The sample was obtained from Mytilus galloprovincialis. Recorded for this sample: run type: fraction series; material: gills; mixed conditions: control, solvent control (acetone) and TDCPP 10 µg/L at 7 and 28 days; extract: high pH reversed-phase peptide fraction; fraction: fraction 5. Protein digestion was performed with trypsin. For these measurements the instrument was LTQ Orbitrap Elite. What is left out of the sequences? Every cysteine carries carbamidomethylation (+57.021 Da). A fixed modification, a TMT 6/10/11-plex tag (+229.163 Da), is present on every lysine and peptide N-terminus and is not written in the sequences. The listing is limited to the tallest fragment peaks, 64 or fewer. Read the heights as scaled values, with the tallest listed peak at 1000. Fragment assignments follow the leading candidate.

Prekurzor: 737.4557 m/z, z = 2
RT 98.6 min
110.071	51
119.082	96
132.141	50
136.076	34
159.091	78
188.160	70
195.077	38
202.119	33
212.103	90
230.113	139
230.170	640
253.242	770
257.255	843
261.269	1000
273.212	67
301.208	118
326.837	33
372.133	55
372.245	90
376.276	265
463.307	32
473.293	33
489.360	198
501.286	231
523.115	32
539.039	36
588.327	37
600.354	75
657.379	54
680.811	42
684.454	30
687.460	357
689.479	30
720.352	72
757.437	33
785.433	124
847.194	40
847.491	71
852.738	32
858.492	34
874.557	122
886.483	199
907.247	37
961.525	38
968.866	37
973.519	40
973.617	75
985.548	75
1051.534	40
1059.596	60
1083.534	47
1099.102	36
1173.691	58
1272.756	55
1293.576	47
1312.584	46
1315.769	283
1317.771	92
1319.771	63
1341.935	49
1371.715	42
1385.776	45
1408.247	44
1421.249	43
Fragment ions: 376.276 [y(1)] | 489.360 [y(2)] | 689.479 [y(4)] | 874.557 [y(6)] | 973.617 [y(7)] | 1173.691 [y(9)] | 301.208 [b(1)] | 372.245 [b(2)] | 501.286 [b(3)] | 600.354 [b(4)] | 657.379 [b(5)] | 785.433 [b(6)] | 886.483 [b(7)] | 985.548 [b(8)] | 273.212 [a(1)] | 473.293 [a(3)] | 757.437 [a(6)] | 858.492 [a(7)] | 230.170 [whole tag]
Potential peptides:
  AAEVGQTVLK: 99%
Chemical formula: C60[13C]8H118N14[15N]2O19
Monoisotopic mass: 1472.8968 Da
Error: +0.0 ppm
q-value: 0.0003
Stretches of unproven order: none